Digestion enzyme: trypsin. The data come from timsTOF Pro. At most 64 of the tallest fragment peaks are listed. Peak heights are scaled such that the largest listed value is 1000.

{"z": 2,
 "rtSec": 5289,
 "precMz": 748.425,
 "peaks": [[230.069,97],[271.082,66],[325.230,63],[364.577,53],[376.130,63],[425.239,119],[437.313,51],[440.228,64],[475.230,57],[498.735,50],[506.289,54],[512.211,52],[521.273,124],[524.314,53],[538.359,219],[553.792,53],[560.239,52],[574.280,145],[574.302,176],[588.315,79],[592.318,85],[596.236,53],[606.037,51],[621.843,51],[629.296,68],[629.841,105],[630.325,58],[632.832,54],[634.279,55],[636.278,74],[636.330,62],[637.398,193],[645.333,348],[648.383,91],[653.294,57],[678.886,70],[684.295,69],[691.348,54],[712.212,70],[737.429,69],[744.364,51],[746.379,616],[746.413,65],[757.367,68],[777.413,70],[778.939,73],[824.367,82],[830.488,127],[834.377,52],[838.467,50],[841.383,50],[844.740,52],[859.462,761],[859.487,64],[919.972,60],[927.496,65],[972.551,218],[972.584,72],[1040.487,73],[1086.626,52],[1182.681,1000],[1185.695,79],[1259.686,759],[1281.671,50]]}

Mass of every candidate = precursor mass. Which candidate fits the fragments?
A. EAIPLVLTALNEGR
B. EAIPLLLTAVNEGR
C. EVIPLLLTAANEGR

B, which is EAIPLLLTAVNEGR. The b and y ion matches total 6 for A, 10 for B and 1 for C.

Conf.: 99%
Peak identities: 437.313 [IPLL internal], 475.230 [y4], 506.289 [b5-H2O], 524.314 [b5], 538.359 [PLLLT internal], 574.302 [y5], 637.398 [b6], 645.333 [y6], 648.383 [y12 2+], 746.379 [y7], 859.462 [y8], 972.551 [y9], 1182.681 [y11]